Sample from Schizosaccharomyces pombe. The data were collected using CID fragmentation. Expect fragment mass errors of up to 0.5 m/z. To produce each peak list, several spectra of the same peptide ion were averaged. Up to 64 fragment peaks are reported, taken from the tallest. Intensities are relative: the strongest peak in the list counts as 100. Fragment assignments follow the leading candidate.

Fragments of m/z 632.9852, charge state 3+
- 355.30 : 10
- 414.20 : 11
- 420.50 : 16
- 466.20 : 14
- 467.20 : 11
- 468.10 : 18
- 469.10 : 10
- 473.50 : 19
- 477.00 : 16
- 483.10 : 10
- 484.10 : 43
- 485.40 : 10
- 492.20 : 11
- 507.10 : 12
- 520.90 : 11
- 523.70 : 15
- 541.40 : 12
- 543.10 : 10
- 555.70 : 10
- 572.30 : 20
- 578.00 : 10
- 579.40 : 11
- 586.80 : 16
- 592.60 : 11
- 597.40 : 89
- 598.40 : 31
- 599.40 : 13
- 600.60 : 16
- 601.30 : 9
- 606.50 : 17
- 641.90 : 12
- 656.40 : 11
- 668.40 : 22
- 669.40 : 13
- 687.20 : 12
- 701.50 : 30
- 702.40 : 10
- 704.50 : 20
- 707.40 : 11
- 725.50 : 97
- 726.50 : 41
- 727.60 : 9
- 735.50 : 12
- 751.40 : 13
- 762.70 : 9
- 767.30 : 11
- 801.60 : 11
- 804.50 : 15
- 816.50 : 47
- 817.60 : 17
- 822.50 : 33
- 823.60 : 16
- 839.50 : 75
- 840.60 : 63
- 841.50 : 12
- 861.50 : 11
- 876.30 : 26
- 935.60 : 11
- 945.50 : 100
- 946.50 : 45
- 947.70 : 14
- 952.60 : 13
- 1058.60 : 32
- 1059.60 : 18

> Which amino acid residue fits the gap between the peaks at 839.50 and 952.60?
The residue matching the gap of 113.10 is leucine or isoleucine (L/I), residue mass 113.08.

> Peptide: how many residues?
Number of residues: 18.

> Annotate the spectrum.
945.50 b9, 725.50 y7, 597.40 y5, 839.50 y8, 816.50 b8, 946.50 b9+i, 726.50 y7+i, 822.50 y8-17, 1058.60 b10, 598.40 y5+i, 701.50 b7, 668.40 y6, 572.30 b6, 473.50 b9^2, 1059.60 b10+i, 606.50 b12-18^2, 817.60 b8+i, 586.80 b11^2, 823.60 y8-17+i, 477.00 y9^2, 952.60 y9, 541.40 y10^2, 579.40 y5-18, 707.40 b14^2 or y7-18, 702.40 b7+i, 355.30 y3

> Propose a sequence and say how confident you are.
SAVRSAEDELNGAIEHAK (near certain)

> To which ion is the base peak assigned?
m/z 945.50 is assigned as b9, that is, the first 9 residues (SAVRSAEDE), charge 1+.